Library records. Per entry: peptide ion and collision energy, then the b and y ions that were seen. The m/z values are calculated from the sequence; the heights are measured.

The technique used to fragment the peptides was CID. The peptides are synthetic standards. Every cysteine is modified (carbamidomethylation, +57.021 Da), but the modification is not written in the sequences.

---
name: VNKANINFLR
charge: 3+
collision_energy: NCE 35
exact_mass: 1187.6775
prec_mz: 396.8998
mass_to_charge: [175.119,214.119,218.139,264.150,275.161,288.203,320.692,331.703,342.214,377.714,388.724,413.251,424.243,435.271,451.248,488.290,507.790,527.294,545.312,549.314,640.378,662.398,754.421]
int: [13.0,5.0,6.0,5.0,36.0,42.0,39.0,19.0,12.0,100.0,14.0,6.0,12.0,95.0,18.0,26.0,6.0,48.0,2.0,67.0,22.0,1.0,5.0]
ion: ["y(1)","b(2)","y(3)++","b(5)++","y(4)++","y(2)","b(6)++","y(5)++","b(3)","b(7)++","y(6)++","b(4)","y(7)++","y(3)","b(8)++","y(8)++","b(9)++","b(5)","y(9)++","y(4)","b(6)","y(5)","b(7)"]

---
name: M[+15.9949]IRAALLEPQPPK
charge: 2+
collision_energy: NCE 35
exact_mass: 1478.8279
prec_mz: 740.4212
mass_to_charge: [244.166,341.218,417.228,457.760,469.277,488.265,506.286,532.311,559.302,566.330,570.316,610.362,618.842,666.904,667.368,672.386,695.372,785.470,808.456,914.513,921.540,992.578,1011.566,1063.615,1139.624,1219.716,1236.677,1332.800,1333.730]
int: [11.0,85.0,2.0,1.0,2.0,2.0,2.0,2.0,4.0,43.0,3.0,3.0,5.0,2.0,5.0,7.0,16.0,13.0,4.0,78.0,3.0,3.0,3.0,4.0,100.0,1.0,1.0,1.0,1.0]
ion: ["y(2)","y(3)","b(3)","b(8)++","y(4)","b(4)","b(9)++","y(10)++","b(5)","y(5)","b(10)++","y(11)++","b(11)++","y(12)++","b(12)++","b(6)","y(6)","b(7)","y(7)","b(8)","y(8)","y(9)","b(9)","y(10)","b(10)","y(11)","b(11)","y(12)","b(12)"]

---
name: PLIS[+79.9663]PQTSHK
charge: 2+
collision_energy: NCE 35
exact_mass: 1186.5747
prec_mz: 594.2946
mass_to_charge: [211.144,324.228,371.204,472.251,489.226,491.227,521.242,545.768,697.363,864.361,977.445]
int: [4.0,2.0,2.0,2.0,2.0,1.0,2.0,100.0,9.0,4.0,3.0]
ion: ["b(2)","b(3)","y(3)","y(4)","y(8)++","b(4)","b(9)++","y(9)++","y(6)","y(7)","y(8)"]

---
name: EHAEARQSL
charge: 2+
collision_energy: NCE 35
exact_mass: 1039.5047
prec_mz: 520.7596
mass_to_charge: [267.109,338.146,455.212,456.238,467.188,503.294,574.331,703.373,774.410]
int: [21.1,15.8,26.3,21.1,5.3,100.0,31.6,36.8,68.4]
ion: ["b(2)","b(3)","b(8)++","y(8)++","b(4)","y(4)","y(5)","y(6)","y(7)"]

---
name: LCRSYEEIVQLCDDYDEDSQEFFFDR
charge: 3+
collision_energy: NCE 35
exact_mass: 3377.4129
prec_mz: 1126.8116
mass_to_charge: [430.223,437.214,469.705,517.255,526.247,575.782,584.283,639.811,680.318,696.353,731.351,776.368,799.326,809.361,833.882,856.839,860.394,891.395,914.353,938.404,972.927,988.452,994.368,1030.440,1051.488,1075.484,1094.962,1114.939,1150.556,1152.475,1164.474,1190.511,1195.991,1221.016,1260.021,1278.615,1285.537,1319.554,1324.542,1350.058,1391.699,1398.076,1431.590,1434.581,1545.144,1551.729,1553.156,1597.644,1602.658,1666.756,1712.671,1781.783,1827.698,1987.729]
int: [1.0,22.0,2.0,4.0,6.0,6.0,41.0,11.0,3.0,10.0,40.0,3.0,4.0,10.0,3.0,2.0,27.0,7.0,4.0,25.0,8.0,15.0,7.0,15.0,100.0,27.0,8.0,8.0,66.0,28.0,18.0,25.0,3.0,6.0,4.0,38.0,3.0,18.0,19.0,2.0,28.0,21.0,3.0,21.0,1.0,5.0,5.0,10.0,7.0,2.0,8.0,2.0,10.0,11.0]
ion: ["b(3)","y(3)","b(7)++","b(4)","b(8)++","b(9)++","y(4)","b(10)++","b(5)","b(11)++","y(5)","b(12)++","y(12)++","b(6)","b(13)++","y(13)++","y(6)","b(14)++","y(14)++","b(7)","b(15)++","y(7)","y(15)++","b(16)++","b(8)","y(8)","b(17)++","y(17)++","b(9)","b(18)++","y(18)++","y(9)","b(19)++","y(19)++","b(20)++","b(10)","y(20)++","y(10)","b(21)++","y(21)++","b(11)","b(22)++","y(22)++","y(11)","b(24)++","b(12)","y(24)++","y(12)","b(25)++","b(13)","y(13)","b(14)","y(14)","y(15)"]